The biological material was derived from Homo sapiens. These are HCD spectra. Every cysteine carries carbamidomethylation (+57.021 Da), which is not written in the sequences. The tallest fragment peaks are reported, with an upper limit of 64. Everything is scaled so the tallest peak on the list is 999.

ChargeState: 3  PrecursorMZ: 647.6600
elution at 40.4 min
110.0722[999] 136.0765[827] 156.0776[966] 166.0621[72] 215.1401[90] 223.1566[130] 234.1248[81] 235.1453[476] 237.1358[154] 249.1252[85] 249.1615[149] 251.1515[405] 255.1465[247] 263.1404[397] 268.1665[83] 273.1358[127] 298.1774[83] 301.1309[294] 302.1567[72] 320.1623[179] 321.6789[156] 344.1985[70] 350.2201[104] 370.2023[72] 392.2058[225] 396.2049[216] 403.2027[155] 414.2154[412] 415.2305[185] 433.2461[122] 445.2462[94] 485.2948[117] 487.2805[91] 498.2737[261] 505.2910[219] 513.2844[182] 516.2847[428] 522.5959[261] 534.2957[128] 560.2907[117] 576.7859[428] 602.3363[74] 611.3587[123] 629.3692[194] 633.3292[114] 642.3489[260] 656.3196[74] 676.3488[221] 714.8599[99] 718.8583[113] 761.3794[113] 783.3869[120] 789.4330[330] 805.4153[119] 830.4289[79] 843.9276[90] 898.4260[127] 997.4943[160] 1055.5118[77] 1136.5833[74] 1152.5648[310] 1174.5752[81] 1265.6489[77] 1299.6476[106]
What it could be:
1. VYLHYLPSYYHLHVH (prob. 90%)
Modifications: none
Source protein: m7GpppX diphosphatase (DCPS, Q96C86)
Residues: 265-279
Organism: Homo sapiens
Stretches of unproven order: V1-Y2, S8-Y9
Explained peaks: 110.07 = imm(H); 136.08 = imm(Y); 156.08 = y1+; 223.16 = int. LH-CO; 235.15 = a2+; 237.14 = y2-H2O+; 251.15 = int. LH; 255.15 = y2+; 263.14 = b2+; 273.14 = int. HY-CO; 298.18 = int. LPS; 301.13 = int. HY; 321.68 = y5++; 350.22 = int. LHV; 392.21 = y3+; 414.22 = int. YLH; 487.28 = y4-H2O+; 505.29 = y4+; 513.28 = b4+; 522.60 = y12+++; 560.29 = y13+++; 576.79 = y9++; 633.33 = y10++; 642.35 = y5+; 676.35 = b5+; 714.86 = y11++; 718.86 = b11++; 783.39 = y12++; 789.43 = b6+; 805.42 = y6+; 843.93 = b13++; 1055.51 = y8+; 1136.58 = b9+; 1152.56 = y9+; 1265.65 = y10+; 1299.65 = b10+